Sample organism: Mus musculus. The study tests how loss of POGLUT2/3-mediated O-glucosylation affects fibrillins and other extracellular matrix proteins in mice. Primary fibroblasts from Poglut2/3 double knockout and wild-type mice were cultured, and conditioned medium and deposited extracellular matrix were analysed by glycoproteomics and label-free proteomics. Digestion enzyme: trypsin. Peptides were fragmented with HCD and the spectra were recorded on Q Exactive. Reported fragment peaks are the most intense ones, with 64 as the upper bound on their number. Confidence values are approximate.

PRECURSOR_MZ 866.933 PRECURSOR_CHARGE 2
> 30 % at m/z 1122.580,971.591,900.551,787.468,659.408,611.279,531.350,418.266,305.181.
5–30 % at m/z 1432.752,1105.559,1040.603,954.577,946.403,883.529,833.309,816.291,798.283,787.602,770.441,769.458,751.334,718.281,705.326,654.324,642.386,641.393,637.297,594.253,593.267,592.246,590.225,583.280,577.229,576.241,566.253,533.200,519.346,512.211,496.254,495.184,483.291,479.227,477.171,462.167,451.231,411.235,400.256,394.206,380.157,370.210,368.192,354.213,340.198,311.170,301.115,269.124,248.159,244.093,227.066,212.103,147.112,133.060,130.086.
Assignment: DQGPNVC[Trioxidation]ALQQILGTK (confidence 90%)
Chemical formula: C71H121N21O27S
Intensity explained: 80%
Cleavages seen: 13 of 15
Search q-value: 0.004
Measured neutral mass: 1731.851 Da
Residues the ladder does not order: D1-Q2, P4-N5
Assignments: 900.551 = y8, 418.266 = y4, 305.181 = y3, 787.468 = y7, 659.408 = y6, 971.591 = y9, 611.279 = b6, 531.350 = y5, 1122.580 = y10, 594.253 = b6-17, 770.441 = y7-17, 642.386 = y6-17, 533.200 = int. PNVC[Trioxidation]A, 368.192 = int. GPNV, 244.093 = b2, 147.112 = y1, 833.309 = b8, 269.124 = int. GPN, 769.458 = y7-18, 301.115 = b3, 593.267 = b6-18, 883.529 = y8-17, 248.159 = y2, 495.184 = b5-17, 816.291 = b8-17, 380.157 = b4-18, 212.103 = int. PN, 512.211 = b5, 370.210 = int. LQQ, 641.393 = y6-18, 583.280 = a6, 462.167 = int. PNVC[Trioxidation], 227.066 = b2-17, 400.256 = y4-18, 1432.752 = y13, 483.291 = int. LQQI, 1105.559 = y10-17, 311.170 = int. PNV, 130.086 = y1-17